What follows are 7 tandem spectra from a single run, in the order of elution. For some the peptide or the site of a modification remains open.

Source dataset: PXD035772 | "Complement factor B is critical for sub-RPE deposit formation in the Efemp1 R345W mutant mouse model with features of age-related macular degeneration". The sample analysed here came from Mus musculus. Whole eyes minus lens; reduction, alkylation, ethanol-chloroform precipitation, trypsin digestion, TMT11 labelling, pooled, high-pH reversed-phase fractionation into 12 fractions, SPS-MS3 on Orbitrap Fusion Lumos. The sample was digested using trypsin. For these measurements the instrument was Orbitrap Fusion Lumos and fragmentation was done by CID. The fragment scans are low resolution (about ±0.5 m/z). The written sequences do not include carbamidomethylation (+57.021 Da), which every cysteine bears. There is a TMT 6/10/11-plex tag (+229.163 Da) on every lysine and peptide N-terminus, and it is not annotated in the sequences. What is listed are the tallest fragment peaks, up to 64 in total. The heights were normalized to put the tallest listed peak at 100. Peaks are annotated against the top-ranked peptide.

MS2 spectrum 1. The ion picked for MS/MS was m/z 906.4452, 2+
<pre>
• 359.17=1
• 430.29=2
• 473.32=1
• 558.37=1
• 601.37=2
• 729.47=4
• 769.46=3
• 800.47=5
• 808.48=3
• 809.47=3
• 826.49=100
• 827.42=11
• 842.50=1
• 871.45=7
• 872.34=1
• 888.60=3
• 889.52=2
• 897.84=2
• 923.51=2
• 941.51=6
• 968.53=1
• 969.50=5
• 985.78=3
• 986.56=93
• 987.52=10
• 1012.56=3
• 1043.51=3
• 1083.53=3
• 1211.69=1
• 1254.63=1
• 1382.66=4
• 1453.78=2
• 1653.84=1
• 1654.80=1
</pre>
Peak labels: 430.29 [y4+]; 558.37 [y5+]; 769.46 [y7+]; 826.49 [y8+]; 941.51 [y9+]; 1012.56 [y10+]; 1083.53 [y11+]; 1453.78 [y14+]; 473.32 [b2+]; 601.37 [b3+]; 729.47 [b4+]; 800.47 [b5+]; 871.45 [b6+]; 986.56 [b7+]; 1043.51 [b8+]; 1254.63 [b10+]; 1382.66 [b11+]; 808.48 [y8-H2O+]; 809.47 [y8-NH3+]; 923.51 [y9-H2O+]; 968.53 [b7-H2O+]; 969.50 [b7-NH3+]; 827.42 [y8+ isotope]; 872.34 [b6+ isotope]; 987.52 [b7+ isotope]
Candidate: ENQQAAN(+0.98)GPNQPSAR
Estimated probability: 99%
Chemical formula: C70[13C]4H119N24[15N]O28
Theoretical neutral mass: 1810.8761 Da
Precursor mass error: -0.1 ppm
Matched intensity: 94%
Measured neutral mass: 1810.876 Da
Stretches of unproven order: P9-N10, P12-R15

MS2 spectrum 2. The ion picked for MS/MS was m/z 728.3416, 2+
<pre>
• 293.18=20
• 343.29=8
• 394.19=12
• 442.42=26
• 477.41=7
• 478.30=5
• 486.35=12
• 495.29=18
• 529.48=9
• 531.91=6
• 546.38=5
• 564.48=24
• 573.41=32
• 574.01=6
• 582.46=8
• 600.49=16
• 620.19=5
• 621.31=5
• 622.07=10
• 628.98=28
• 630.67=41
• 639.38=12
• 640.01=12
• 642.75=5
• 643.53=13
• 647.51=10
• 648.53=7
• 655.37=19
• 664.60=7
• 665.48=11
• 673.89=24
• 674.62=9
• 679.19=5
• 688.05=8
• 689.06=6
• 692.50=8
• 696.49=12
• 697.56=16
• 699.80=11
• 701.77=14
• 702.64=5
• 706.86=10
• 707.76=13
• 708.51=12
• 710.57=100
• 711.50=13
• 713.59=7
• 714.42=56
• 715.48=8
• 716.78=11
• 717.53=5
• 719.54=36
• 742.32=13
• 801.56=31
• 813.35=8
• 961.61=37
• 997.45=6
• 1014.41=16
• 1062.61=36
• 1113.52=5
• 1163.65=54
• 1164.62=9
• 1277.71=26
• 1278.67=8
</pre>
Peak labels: 293.18 [y2+]; 394.19 [y3+]; 495.29 [y4+]; 655.37 [y5+]; 742.32 [y6+]; 813.35 [y7+]; 1014.41 [y9+]; 1113.52 [y10+]; 343.29 [b1+]; 442.42 [b2+]; 529.48 [b3+]; 643.53 [b4+]; 714.42 [b5+]; 801.56 [b6+]; 961.61 [b7+]; 1062.61 [b8+]; 1163.65 [b9+]; 1277.71 [b10+]; 477.41 [y4-H2O+]; 997.45 [y9-NH3+]; 696.49 [b5-H2O+]; 697.56 [b5-NH3+]; 719.54 [precursor-H2O++]; 715.48 [b5+ isotope]; 1164.62 [b9+ isotope]; 1278.67 [b10+ isotope]
Candidate: IVSNASCTTNC
Estimated probability: 99%
Chemical formula: C54[13C]4H99N16[15N]O22S2
Theoretical neutral mass: 1454.6697 Da
Precursor mass error: -0.7 ppm
Matched intensity: 49%
Measured neutral mass: 1454.669 Da
Stretches of unproven order: none

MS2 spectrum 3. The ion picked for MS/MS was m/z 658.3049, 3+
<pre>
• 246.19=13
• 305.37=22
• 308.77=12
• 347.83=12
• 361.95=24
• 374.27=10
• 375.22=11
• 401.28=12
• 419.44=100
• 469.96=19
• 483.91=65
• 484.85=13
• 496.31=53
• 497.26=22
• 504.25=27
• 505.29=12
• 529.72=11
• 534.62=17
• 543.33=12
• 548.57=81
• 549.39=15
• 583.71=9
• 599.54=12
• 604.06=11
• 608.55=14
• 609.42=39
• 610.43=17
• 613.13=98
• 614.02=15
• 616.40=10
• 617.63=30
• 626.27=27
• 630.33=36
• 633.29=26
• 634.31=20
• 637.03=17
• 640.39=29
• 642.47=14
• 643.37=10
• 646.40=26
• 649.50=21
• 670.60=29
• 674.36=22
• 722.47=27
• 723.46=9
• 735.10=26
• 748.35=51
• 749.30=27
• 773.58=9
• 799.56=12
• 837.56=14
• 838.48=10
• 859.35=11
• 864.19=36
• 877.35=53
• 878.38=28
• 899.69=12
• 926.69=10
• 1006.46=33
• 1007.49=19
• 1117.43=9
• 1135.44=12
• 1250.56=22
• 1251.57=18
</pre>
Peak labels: 246.19 [y2+]; 375.22 [y3+]; 504.25 [y4+]; 633.29 [y5+]; 748.35 [y6+]; 877.35 [y7+]; 1006.46 [y8+]; 1135.44 [y9+]; 1250.56 [y10+]; 496.31 [b2+]; 609.42 [b3+]; 305.37 [b3++]; 722.47 [b4+]; 361.95 [b4++]; 837.56 [b5+]; 419.44 [b5++]; 483.91 [b6++]; 548.57 [b7++]; 613.13 [b8++]; 670.60 [b9++]; 735.10 [b10++]; 799.56 [b11++]; 864.19 [b12++]; 899.69 [b13++]; 859.35 [y7-H2O+]; 1117.43 [y9-H2O+]; 604.06 [b8-H2O++]; 497.26 [b2+ isotope]; 505.29 [y4+ isotope]; 610.43 [b3+ isotope]; 723.46 [b4+ isotope]; 749.30 [y6+ isotope]; 838.48 [b5+ isotope]; 878.38 [y7+ isotope]; 1007.49 [y8+ isotope]; 1251.57 [y10+ isotope]
Candidate: EHLLDEEEDEEEAR at M+1
Estimated probability: 99%
Chemical formula: C78[13C]4H127N20[15N]O35
Theoretical neutral mass: 1970.8908 Da
Matched intensity: 70%
Measured neutral mass: 1971.893 Da (M+1 peak)
Stretches of unproven order: E1-H2

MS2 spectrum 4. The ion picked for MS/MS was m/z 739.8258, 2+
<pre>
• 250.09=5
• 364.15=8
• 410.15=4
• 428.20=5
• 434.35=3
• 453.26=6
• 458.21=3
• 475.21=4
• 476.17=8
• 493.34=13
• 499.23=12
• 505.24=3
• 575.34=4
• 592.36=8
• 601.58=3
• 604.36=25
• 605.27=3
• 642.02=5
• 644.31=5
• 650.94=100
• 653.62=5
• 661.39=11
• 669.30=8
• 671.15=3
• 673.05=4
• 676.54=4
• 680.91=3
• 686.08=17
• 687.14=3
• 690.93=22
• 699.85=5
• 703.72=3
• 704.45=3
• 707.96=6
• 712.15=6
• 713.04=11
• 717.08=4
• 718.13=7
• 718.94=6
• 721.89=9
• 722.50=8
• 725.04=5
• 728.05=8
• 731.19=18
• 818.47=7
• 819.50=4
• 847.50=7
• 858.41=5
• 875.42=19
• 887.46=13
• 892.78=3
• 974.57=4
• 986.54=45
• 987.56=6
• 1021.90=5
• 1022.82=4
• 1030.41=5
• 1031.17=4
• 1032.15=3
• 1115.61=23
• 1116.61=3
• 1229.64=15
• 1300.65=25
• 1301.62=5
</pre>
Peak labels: 250.09 [y2+]; 364.15 [y3+]; 493.34 [y4+]; 592.36 [y5+]; 818.47 [y7+]; 875.42 [y8+]; 974.57 [y9+]; 505.24 [b2+]; 604.36 [b3+]; 661.39 [b4+]; 887.46 [b6+]; 986.54 [b7+]; 1115.61 [b8+]; 1229.64 [b9+]; 1300.65 [b10+]; 475.21 [y4-H2O+]; 476.17 [y4-NH3+]; 575.34 [y5-NH3+]; 858.41 [y8-NH3+]; 731.19 [precursor-H2O++]; 605.27 [b3+ isotope]; 819.50 [y7+ isotope]; 987.56 [b7+ isotope]; 1301.62 [b10+ isotope]
Candidate: DCVGPEVENAC
Estimated probability: 99%
Chemical formula: C56[13C]4H96N15[15N]O23S2
Theoretical neutral mass: 1477.6380 Da
Precursor mass error: -0.7 ppm
Matched intensity: 46%
Measured neutral mass: 1477.637 Da
Stretches of unproven order: D1-C2, P5-E6

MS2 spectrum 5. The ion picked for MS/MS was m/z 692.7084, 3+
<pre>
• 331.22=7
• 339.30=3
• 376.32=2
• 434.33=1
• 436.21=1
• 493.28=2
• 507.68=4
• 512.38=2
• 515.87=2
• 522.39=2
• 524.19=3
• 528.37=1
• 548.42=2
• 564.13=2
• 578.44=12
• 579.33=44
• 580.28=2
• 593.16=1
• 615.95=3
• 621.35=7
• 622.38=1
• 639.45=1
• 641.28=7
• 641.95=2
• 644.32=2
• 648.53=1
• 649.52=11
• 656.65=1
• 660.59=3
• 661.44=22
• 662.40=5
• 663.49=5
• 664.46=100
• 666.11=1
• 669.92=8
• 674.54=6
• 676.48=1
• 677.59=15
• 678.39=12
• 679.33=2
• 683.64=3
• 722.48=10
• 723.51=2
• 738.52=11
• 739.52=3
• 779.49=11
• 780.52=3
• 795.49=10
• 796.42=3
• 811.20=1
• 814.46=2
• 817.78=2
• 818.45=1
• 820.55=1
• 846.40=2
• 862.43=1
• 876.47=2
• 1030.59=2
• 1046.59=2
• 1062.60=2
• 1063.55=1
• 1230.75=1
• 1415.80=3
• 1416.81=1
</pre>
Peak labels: 661.44 [y4+]; 331.22 [y4++]; 649.52 [y11++]; 677.59 [y12++]; 722.48 [b6+]; 779.49 [b7+]; 615.95 [b12++]; 1415.80 [b14+]; 662.40 [y4+ isotope]; 723.51 [b6+ isotope]; 780.52 [b7+ isotope]; 1416.81 [b14+ isotope]
Candidate: GPAGPIGPP(+15.99)GP(+15.99)AGQP(+15.99)GDK
Estimated probability: 45%
Close rivals: GPAGP(+15.99)IGPP(+15.99)GPAGQP(+15.99)GDK, 5%
The fragments leave the site open.
Measured neutral mass: 2075.103 Da

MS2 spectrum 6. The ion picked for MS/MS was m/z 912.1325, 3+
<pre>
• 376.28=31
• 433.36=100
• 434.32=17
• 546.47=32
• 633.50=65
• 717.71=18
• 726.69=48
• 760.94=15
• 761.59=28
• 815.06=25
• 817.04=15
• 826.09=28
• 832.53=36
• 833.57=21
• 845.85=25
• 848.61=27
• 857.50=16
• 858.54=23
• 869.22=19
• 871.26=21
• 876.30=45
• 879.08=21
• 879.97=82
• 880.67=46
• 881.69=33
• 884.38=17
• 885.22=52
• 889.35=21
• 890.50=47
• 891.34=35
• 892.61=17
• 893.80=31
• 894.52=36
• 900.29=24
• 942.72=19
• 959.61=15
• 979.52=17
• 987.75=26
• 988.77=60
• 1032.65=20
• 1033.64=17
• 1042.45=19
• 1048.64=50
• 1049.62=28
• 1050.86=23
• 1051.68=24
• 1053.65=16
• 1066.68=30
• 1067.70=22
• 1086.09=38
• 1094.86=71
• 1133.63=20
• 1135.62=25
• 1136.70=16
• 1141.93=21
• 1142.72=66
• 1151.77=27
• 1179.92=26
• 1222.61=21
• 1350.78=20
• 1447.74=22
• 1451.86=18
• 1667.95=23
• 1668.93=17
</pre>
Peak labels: 376.28 [y1+]; 433.36 [y2+]; 546.47 [y3+]; 633.50 [y4+]; 761.59 [y5+]; 832.53 [y6+]; 979.52 [y7+]; 1066.68 [y8+]; 900.29 [y15++]; 848.61 [b6+]; 1048.64 [b8+]; 1135.62 [b9+]; 1222.61 [b10+]; 1350.78 [b11+]; 1451.86 [b12+]; 726.69 [b12++]; 1667.95 [b14+]; 1179.92 [b21++]; 760.94 [b13-H2O++]; 869.22 [b15-H2O++]; 942.72 [b16-H2O++]; 1094.86 [b19++ or y19++]; 434.32 [y2+ isotope]; 833.57 [y6+ isotope]; 1067.70 [y8+ isotope]; 1136.70 [b9+ isotope]; 1668.93 [b14+ isotope]
Candidate: VESTTTSLSSQTSESM(+15.99)AQSLGK at M+1
Estimated probability: 85%
Close rivals: VESTTTSLSSQ(+0.98)TSESM(+15.99)AQSLGK, 15%
A deamidated peptide is hard to tell from a heavier isotope of the unmodified one.
Chemical formula: C106[13C]8H195N27[15N]2O45S
Theoretical neutral mass: 2732.3792 Da
Matched intensity: 43%
Measured neutral mass: 2733.376 Da (M+1 peak)
Stretches of unproven order: V1-T6, S13-E14

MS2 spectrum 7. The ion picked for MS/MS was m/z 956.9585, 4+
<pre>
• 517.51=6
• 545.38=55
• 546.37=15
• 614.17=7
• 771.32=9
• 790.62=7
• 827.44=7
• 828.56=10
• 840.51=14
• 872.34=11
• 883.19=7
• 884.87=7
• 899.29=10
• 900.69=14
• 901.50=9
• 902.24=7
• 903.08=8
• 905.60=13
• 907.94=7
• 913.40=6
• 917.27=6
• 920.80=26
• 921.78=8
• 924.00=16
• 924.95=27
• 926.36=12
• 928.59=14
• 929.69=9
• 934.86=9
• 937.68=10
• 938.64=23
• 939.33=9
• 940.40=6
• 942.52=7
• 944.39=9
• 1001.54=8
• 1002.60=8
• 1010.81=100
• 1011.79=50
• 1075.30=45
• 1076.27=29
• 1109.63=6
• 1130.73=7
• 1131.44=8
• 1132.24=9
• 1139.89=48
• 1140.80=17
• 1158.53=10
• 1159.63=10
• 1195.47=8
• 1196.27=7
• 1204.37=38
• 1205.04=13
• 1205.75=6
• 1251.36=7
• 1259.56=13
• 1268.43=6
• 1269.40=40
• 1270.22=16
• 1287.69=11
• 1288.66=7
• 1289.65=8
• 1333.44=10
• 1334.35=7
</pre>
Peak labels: 827.44 [y14++]; 905.60 [y16++]; 1010.81 [y18++]; 1075.30 [y19++]; 1139.89 [y20++]; 1204.37 [y21++]; 1333.44 [y23++]; 545.38 [b3+]; 771.32 [b5+]; 900.69 [b6+]; 1158.53 [b8+]; 1287.69 [b9+]; 517.51 [a3+]; 546.37 [b3+ isotope]; 901.50 [b6+ isotope]; 1288.66 [b9+ isotope]
Candidate: TTIPEEEEEEEEEPIGVAVEEERFHQQGAPR at M+2
Estimated probability: 90%
Chemical formula: C160[13C]4H253N42[15N]O62
Theoretical neutral mass: 3821.8071 Da
Matched intensity: 41%
Measured neutral mass: 3823.805 Da (M+2 peak)
Stretches of unproven order: T1-I3, P4-E5, P14-I15, G16-V17, A18-R31